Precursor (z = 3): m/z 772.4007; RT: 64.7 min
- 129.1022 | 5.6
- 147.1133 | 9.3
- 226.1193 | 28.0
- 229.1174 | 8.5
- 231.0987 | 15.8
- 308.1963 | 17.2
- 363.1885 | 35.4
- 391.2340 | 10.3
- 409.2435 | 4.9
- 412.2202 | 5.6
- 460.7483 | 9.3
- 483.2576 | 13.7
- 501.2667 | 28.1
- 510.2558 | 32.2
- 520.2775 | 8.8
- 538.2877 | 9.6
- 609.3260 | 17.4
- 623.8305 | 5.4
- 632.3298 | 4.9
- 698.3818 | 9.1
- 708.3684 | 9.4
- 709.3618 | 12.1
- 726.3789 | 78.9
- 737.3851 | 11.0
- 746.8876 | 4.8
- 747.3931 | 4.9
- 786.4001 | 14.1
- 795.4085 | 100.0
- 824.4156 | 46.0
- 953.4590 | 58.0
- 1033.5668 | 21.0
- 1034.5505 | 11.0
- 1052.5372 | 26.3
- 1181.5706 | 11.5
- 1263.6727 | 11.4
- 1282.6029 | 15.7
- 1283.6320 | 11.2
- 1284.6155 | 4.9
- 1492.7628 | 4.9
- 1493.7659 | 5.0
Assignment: DKGSLPQPPITEVESQVFSEK
Estimated confidence: 99%
Formula: C102H163N25O36
Theoretical neutral mass: 2314.1693 Da
Precursor mass error: +4.8 ppm
Bond coverage: 14 of 20
Protein: Zinc finger protein 232 (ZNF232, Q9UNY5)
Observed mass: 2314.180 Da
Stretches of unproven order: D1-L5, P6-Q7, S19-E20
Peak assignments: 129.10 [y1-H2O]; 147.11 [y1]; 226.12 [b2-H2O]; 229.12 [internal EV]; 231.10 [internal TE]; 308.20 [internal PPI]; 363.19 [y3]; 409.24 [internal PPIT]; 412.22 [b8++]; 460.75 [b9++]; 483.26 [b5-H2O]; 501.27 [b5]; 510.26 [y4]; 538.29 [internal PPITE]; 609.33 [y5]; 623.83 [b12-NH3++]; 632.33 [b12++]; 698.38 [a7]; 708.37 [b7-H2O]; 709.36 [b7-NH3]; 726.38 [b7]; 737.39 [y6]; 746.89 [y13++]; 747.39 [y13++ iso1]; 786.40 [y14-H2O++]; 795.41 [y14++]; 824.42 [y7]; 953.46 [y8]; 1033.57 [b10]; 1052.54 [y9]; 1181.57 [y10]; 1263.67 [b12]; 1282.60 [y11]; 1492.76 [y13]; 1493.77 [y13 iso1]

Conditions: The sample was prepared from Homo sapiens. Digested with trypsin. Precursors were fragmented using HCD.